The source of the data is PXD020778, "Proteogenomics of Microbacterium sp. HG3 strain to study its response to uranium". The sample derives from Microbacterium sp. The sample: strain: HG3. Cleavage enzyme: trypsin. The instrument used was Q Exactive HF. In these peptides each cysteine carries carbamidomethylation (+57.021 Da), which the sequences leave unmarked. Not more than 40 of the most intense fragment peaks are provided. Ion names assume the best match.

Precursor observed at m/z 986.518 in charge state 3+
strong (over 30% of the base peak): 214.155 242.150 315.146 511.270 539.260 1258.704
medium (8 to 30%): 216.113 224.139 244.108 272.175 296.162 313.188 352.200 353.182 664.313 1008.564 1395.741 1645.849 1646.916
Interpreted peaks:
1258.70: y13
1395.74: y14
1645.85: y16
242.15: b2
313.19: b3
224.14: b2-18
296.16: b3-17
352.20: b4-18
353.18: b4-17
539.26: b5-17
214.16: a2
216.11: internal GW-28
244.11: internal GW
315.15: internal AGW
Match: QLAGWISEGAVTVSYHPVALLTASSNGTK
Match probability: 0.60
Not ruled out: other (0.40)
Measured neutral mass: 2956.532 Da